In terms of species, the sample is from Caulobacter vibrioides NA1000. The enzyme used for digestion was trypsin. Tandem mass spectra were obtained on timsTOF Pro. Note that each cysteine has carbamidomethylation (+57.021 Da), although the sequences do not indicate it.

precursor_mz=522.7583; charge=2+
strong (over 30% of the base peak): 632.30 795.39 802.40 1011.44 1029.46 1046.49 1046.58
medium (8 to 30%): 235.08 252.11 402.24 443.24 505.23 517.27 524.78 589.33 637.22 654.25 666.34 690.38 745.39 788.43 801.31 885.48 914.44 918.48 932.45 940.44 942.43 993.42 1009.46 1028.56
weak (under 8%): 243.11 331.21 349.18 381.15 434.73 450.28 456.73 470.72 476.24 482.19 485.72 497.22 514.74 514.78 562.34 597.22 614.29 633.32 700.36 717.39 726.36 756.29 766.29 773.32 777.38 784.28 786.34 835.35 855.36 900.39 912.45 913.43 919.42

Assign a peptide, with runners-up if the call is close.
NQGLDDAGVR [99%]

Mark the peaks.
* 243.11 = b_2
* 331.21 = y_3
* 402.24 = y_4
* 456.73 = y_9-H2O++
* 517.27 = y_5
* 614.29 = y_6-H2O
* 632.30 = y_6
* 745.39 = y_7
* 802.40 = y_8
* 912.45 = y_9-H2O
* 913.43 = y_9-NH3

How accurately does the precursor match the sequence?
Error +2.4 ppm vs. calculated m/z 522.7571.

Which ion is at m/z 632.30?
The ion observed at m/z 632.30 is y_6. It represents the last 6 residues (DDAGVR), charge 1+.